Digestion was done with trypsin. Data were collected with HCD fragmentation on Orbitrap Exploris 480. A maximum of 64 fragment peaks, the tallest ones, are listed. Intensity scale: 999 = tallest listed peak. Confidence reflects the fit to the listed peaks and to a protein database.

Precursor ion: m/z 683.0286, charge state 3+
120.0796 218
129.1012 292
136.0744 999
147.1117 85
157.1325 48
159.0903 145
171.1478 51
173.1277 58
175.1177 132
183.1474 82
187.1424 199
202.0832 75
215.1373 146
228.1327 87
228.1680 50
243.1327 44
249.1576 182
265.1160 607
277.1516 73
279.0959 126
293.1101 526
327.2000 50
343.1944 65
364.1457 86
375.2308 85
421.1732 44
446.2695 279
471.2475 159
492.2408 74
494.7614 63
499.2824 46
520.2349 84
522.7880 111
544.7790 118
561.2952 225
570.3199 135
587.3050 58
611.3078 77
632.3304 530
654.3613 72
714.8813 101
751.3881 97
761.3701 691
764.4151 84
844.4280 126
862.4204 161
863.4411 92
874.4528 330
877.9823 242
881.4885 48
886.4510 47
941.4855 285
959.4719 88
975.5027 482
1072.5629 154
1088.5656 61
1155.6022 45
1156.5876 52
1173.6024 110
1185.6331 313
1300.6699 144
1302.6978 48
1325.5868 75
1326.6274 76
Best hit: YEAGVVKDPITIEADATVR, 99%
Elemental formula: C90H147N23O31
Mass error: +0.3 ppm
Matched intensity: 70%
Explained peaks:
mz,ion
175.1177,y1+
375.2308,y3+
446.2695,y4+
561.2952,y5+
632.3304,y6+
761.3701,y7+
874.4528,y8+
975.5027,y9+
1185.6331,y11+
1300.6699,y12+
714.8813,y13++
764.4151,y14++
877.9823,y17++
293.1101,b2+
364.1457,b3+
421.1732,b4+
520.2349,b5+
862.4204,b8+
959.4719,b9+
1072.5629,b10+
1173.6024,b11+
587.3050,b11++
1155.6022,b11-H2O+
1156.5876,b11-NH3+
265.1160,a2+
492.2408,a5+
187.1424,internal-IT-CO
215.1373,internal-IT
228.1327,internal-AGV
228.1680,internal-VK
243.1327,internal-IE
327.2000,internal-AGVV
343.1944,internal-VKD
136.0744,imm. Y